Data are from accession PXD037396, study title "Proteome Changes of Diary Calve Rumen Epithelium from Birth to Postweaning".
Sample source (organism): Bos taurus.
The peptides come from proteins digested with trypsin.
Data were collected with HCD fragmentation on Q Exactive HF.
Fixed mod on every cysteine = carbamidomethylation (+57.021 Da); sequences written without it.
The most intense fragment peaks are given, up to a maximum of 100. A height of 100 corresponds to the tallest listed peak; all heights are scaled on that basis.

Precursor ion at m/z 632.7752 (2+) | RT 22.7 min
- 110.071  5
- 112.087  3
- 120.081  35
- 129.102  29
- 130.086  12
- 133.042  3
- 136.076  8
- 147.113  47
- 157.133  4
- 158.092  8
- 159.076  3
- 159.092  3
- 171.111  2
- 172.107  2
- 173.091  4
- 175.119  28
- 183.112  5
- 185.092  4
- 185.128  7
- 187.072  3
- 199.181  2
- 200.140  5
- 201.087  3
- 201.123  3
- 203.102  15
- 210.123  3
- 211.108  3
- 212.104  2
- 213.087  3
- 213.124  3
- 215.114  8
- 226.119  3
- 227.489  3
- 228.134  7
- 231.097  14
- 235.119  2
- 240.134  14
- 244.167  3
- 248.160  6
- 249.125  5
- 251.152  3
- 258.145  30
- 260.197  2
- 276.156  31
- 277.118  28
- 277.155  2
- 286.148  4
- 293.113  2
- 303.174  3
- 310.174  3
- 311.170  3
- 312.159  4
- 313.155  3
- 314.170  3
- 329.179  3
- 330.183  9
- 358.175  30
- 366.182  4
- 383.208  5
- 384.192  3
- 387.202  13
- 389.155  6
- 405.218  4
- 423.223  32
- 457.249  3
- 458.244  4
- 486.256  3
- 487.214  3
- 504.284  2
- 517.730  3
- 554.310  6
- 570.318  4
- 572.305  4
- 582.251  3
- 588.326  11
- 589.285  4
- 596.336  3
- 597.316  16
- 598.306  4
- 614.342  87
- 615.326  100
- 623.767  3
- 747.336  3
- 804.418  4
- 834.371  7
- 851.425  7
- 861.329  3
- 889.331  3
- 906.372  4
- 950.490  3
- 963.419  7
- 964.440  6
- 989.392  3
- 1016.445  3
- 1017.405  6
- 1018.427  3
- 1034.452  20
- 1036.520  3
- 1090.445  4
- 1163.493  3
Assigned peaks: none
Rank 1: not identified
Measured neutral mass: 1263.536 Da